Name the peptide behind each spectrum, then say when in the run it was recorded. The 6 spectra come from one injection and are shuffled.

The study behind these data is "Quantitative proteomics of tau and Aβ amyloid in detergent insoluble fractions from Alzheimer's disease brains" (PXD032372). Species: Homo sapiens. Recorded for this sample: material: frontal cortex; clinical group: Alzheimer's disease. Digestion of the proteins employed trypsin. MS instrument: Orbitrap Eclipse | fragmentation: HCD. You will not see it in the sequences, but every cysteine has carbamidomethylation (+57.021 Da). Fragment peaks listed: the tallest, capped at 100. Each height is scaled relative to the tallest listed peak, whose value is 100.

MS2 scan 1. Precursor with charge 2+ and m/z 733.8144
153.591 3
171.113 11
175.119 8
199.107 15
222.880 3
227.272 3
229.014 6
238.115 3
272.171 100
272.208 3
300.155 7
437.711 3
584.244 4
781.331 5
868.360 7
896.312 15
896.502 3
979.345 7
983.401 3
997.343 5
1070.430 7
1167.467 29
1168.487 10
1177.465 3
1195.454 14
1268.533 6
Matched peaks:
m/z 171.113: a2
m/z 175.119: y1
m/z 199.107: b2
m/z 272.171: y2
m/z 300.155: b3
m/z 584.244: y10²⁺
m/z 781.331: y6
m/z 868.360: y7
m/z 983.401: y8
m/z 1070.430: y9
m/z 1167.467: y10
m/z 1195.454: b11
m/z 1268.533: y11
Proposed peptide: TPTPSDSYCADPR, probability 99%
RT: 36.1 min

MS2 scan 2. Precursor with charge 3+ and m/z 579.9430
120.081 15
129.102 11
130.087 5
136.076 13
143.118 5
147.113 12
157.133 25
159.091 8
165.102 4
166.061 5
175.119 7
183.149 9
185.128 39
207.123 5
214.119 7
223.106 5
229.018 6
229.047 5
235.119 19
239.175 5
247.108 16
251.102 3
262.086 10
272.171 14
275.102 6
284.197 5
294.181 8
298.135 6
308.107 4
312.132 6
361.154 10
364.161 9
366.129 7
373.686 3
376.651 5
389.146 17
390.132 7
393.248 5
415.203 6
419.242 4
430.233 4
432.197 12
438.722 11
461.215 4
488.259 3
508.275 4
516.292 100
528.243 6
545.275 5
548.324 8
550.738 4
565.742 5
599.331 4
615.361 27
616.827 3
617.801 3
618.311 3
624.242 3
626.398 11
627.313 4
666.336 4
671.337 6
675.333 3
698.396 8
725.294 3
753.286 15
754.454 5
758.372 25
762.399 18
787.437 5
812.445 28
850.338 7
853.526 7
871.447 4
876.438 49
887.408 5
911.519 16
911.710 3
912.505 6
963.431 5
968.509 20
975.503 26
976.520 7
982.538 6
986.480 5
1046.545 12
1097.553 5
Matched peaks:
m/z 120.081: immonium F
m/z 129.102: y1-H2O
m/z 130.087: y1-NH3
m/z 136.076: immonium Y
m/z 147.113: y1
m/z 275.102: b2-NH3
m/z 294.181: y2
m/z 312.132: b5-H2O²⁺
m/z 364.161: internal PHE
m/z 366.129: internal SYD
m/z 376.651: b6-H2O²⁺
m/z 389.146: b3-H2O
m/z 390.132: b3-NH3
m/z 393.248: y3
m/z 461.215: internal PHEP
m/z 508.275: y4
m/z 617.801: y10²⁺
m/z 624.242: b5-NH3
m/z 666.336: y11²⁺
m/z 671.337: y5
m/z 675.333: internal PISYDV
m/z 753.286: b6-NH3
m/z 758.372: y6
m/z 850.338: b7-NH3
m/z 871.447: y7
m/z 963.431: b8-NH3
m/z 968.509: y8
m/z 1097.553: y9
Proposed peptide: QYDPHEPISYDVFK, probability 99%
RT: 68.9 min

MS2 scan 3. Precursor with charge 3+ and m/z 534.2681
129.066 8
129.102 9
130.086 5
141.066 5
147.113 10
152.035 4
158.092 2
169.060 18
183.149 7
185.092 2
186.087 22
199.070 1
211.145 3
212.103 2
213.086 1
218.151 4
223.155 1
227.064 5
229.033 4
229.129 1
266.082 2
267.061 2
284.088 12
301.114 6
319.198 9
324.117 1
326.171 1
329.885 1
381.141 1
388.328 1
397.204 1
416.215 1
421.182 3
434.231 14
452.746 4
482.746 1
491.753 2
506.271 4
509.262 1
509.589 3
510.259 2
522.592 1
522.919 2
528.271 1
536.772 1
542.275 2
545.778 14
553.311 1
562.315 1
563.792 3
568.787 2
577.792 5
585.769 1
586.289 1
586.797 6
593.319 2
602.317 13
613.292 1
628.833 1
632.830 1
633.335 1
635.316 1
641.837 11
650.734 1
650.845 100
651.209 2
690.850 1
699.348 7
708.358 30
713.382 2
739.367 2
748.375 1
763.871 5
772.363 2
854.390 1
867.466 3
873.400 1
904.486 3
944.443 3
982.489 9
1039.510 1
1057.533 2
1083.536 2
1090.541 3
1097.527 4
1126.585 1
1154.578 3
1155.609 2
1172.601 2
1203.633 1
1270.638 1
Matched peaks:
m/z 129.102: y1-H2O
m/z 130.086: y1-NH3
m/z 147.113: y1
m/z 158.092: a2
m/z 169.060: b2-NH3
m/z 183.149: internal PL-CO
m/z 185.092: internal DP-CO
m/z 186.087: b2
m/z 211.145: internal PL
m/z 213.086: internal DP
m/z 218.151: y2
m/z 284.088: b3-NH3
m/z 301.114: b3
m/z 319.198: y3
m/z 326.171: internal DPL
m/z 381.141: b4-NH3
m/z 397.204: internal DPLA
m/z 416.215: y4-H2O
m/z 434.231: y12³⁺
m/z 452.746: y8²⁺
m/z 510.259: y9²⁺
m/z 528.271: p-H2O³⁺
m/z 536.772: y10-H2O²⁺
m/z 545.778: y10²⁺
m/z 553.311: internal PLADR
m/z 562.315: y5
m/z 593.319: y11-H2O²⁺
m/z 602.317: y11²⁺
m/z 641.837: y12-H2O²⁺
m/z 650.845: y12²⁺
m/z 699.348: y13-H2O²⁺
m/z 708.358: y13²⁺
m/z 748.375: y7
m/z 763.871: y14-NH3²⁺
m/z 904.486: y8
m/z 1090.541: y10
m/z 1203.633: y11
Proposed peptide: GQDPLADRGEKDTAK, probability 99%
RT: 21.1 min

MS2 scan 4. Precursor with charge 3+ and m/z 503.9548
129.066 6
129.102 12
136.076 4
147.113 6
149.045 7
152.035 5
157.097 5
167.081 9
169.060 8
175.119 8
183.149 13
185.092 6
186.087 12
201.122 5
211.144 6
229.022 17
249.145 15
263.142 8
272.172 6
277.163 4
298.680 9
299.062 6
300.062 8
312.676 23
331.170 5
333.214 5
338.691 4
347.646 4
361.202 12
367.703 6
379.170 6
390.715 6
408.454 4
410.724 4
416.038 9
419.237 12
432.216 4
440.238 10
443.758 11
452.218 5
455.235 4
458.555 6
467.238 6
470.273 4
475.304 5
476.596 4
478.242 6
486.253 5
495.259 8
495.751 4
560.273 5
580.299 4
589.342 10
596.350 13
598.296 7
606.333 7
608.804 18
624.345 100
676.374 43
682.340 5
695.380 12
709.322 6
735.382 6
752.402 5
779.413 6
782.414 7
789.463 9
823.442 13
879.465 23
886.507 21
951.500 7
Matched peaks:
m/z 175.119: y1
m/z 263.142: b5²⁺
m/z 312.676: b6²⁺
m/z 331.170: b3
m/z 338.691: y6²⁺
m/z 361.202: b7²⁺
m/z 443.758: y8²⁺
m/z 475.304: y4
m/z 589.342: y5
m/z 596.350: a6
m/z 606.333: b6-H2O
m/z 624.345: b6
m/z 676.374: y6
m/z 789.463: y7
m/z 886.507: y8
Proposed peptide: SSRPPVPISNATKR, probability 99%
Probable co-eluting peptide: GQQQRPLEAQPSAPGHSVK, charge 4, m/z 504.52; its peaks: y1 147.113, b2 186.087, y3 333.214, y4 470.273, y7 695.380, y8 782.414, y9 879.465
RT: 25.1 min

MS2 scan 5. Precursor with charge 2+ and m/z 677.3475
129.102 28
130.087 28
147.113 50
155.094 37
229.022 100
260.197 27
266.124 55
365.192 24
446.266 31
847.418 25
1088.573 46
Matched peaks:
m/z 129.102: y1-H2O
m/z 130.087: y1-NH3
m/z 147.113: y1
m/z 260.197: y2
m/z 266.124: b2
m/z 446.266: y4
m/z 1088.573: y9
Proposed peptide: HQIQSWQGELK, probability 99%
RT: 39.9 min

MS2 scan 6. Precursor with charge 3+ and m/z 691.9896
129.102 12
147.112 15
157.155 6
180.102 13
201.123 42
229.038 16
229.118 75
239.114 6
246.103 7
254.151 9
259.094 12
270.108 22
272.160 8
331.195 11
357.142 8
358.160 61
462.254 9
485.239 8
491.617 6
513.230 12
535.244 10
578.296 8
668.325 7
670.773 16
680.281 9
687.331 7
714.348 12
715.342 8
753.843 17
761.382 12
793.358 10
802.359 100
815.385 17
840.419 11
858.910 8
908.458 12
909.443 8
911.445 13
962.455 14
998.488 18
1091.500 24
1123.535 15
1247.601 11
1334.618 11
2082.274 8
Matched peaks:
m/z 129.102: y1-H2O
m/z 147.112: y1
m/z 201.123: a2
m/z 229.118: b2
m/z 239.114: internal TH
m/z 259.094: internal EE
m/z 270.108: internal PGD
m/z 357.142: internal PGDS
m/z 358.160: b3
m/z 462.254: y4
m/z 513.230: internal PGDSGV
m/z 714.348: y6
m/z 753.843: y14²⁺
m/z 793.358: y15-H2O²⁺
m/z 802.359: y15²⁺
m/z 815.385: y7
m/z 858.910: y16²⁺
m/z 962.455: y8
m/z 1091.500: y9
m/z 1247.601: y11
m/z 1334.618: y12
Proposed peptide: VEELPGDSGVEFTHDESVK, probability 99%
RT: 59.6 min